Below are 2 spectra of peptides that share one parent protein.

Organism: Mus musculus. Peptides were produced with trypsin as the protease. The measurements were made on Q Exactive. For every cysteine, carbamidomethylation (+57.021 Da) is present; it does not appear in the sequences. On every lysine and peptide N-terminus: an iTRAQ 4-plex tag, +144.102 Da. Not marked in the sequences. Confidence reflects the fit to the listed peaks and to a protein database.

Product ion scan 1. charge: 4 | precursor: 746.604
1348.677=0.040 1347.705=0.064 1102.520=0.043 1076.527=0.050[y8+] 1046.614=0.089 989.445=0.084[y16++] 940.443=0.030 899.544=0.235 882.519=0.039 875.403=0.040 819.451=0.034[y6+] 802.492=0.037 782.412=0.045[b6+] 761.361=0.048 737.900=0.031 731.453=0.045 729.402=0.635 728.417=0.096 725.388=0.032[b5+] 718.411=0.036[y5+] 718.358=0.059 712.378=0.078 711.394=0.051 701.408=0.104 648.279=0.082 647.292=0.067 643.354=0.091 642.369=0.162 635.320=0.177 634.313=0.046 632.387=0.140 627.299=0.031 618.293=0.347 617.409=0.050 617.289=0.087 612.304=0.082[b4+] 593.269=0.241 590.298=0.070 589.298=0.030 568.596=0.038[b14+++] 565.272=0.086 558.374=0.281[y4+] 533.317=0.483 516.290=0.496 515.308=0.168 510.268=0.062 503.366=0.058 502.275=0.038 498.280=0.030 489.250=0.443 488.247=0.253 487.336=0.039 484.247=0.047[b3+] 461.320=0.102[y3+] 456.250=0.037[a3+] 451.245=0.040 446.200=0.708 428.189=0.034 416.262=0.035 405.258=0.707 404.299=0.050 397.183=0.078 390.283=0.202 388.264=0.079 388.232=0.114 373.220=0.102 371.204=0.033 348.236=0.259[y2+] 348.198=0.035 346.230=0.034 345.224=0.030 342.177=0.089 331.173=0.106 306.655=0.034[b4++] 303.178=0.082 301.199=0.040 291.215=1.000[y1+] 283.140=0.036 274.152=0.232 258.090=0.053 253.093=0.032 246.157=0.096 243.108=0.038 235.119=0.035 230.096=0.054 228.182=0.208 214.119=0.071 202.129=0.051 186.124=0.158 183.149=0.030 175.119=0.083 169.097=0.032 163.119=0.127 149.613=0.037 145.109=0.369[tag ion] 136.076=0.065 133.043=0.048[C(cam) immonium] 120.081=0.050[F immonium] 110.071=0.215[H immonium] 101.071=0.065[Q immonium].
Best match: MAHQLGHSLGM[Oxidation]QHDGFPCTCPLGK
How sure: near certain, 98%

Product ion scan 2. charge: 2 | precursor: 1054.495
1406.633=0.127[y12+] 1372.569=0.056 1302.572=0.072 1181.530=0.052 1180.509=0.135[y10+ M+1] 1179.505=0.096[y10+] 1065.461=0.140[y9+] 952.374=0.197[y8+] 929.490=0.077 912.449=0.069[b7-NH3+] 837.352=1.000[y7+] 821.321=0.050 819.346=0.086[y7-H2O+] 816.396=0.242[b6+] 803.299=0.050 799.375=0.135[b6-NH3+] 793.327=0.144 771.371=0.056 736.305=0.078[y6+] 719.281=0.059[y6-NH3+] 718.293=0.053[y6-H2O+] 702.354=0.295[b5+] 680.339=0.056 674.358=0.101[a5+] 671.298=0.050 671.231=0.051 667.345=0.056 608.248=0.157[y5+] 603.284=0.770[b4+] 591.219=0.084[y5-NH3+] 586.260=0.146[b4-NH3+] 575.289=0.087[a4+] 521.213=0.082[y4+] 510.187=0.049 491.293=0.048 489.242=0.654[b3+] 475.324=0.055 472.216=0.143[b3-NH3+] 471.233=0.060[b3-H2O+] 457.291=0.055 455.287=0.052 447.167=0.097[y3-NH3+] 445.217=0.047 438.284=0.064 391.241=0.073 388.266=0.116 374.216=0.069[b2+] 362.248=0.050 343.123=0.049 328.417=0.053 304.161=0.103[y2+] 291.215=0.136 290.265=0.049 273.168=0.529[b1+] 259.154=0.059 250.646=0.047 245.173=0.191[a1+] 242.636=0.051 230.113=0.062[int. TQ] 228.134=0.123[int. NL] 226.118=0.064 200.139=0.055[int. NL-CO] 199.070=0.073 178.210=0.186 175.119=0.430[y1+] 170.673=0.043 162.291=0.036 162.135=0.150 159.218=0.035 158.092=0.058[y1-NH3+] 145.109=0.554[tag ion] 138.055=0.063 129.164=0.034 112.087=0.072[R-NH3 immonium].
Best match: QTDNVNLNLDTQSGCER
How sure: near certain, 99%

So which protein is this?
Disintegrin and metalloproteinase domain-containing protein 7 (Adam7, O35227).

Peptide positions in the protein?
MAHQLGHSLGMQHDGFPCTCPLGK (333-356), QTDNVNLNLDTQSGCER (771-787).

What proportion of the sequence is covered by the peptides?
The peptides include 41 of the 789 residues of the protein (5%).